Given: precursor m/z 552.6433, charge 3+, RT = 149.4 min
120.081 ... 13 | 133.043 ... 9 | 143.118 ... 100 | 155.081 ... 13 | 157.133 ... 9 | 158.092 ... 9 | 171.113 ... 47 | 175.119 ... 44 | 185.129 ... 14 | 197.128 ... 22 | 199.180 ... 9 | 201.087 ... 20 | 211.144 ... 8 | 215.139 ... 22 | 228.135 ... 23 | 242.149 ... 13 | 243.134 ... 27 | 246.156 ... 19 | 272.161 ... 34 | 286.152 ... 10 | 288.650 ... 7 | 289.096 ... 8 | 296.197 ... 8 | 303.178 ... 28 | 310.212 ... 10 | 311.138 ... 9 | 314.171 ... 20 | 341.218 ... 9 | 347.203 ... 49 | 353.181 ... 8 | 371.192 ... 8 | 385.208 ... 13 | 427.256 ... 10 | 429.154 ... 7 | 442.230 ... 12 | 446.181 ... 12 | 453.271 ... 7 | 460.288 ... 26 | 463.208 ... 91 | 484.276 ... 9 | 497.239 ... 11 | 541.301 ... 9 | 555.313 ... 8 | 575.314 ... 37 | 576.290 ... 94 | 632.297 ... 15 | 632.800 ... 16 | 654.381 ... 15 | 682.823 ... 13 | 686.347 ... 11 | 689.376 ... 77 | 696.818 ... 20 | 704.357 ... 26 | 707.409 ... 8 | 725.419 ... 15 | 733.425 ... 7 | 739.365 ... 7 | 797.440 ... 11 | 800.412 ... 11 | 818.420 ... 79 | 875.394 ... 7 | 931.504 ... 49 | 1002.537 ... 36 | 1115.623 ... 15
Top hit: AVGLAELALELLC(+57.02)QR (very strong)
PTMs: carbamidomethylation on C13
Formula: C72H126N20O22S
Calculated monoisotopic mass: 1654.9076 Da
Share of listed intensity explained: 68%
Cleavages seen: 12 of 14
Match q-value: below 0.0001
Neutral mass: 1654.908 Da
Order not fixed by the main ion series: A1-V2, A5-E6
Peak identities: y1+ (175.119), y2+ (303.178), y3+ (463.208), y4+ (576.290), y4++ (288.650), y5+ (689.376), y6+ (818.420), y7+ (931.504), y8+ (1002.537), y9+ (1115.623), b2+ (171.113), b3+ (228.135), b4+ (341.218), b6+ (541.301), b7+ (654.381), b8+ (725.419), y1-NH3+ (158.092), y2-NH3+ (286.152), y3-NH3+ (446.181), y6-H2O+ (800.412), b8-H2O+ (707.409), a2+ (143.118), internal LA-CO (157.133), internal LA (185.129), internal AE (201.087), internal EL-CO (215.139), internal GLA (242.149), internal EL (243.134), internal C(+57.02)Q (289.096), internal LAE (314.171), internal GLAE (371.192), internal AELA (385.208), internal LAEL (427.256), immonium C(cam) (133.043)

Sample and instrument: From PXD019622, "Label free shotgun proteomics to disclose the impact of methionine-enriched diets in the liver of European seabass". The material is from Dicentrarchus labrax. The protease used was trypsin. Run on Q Exactive.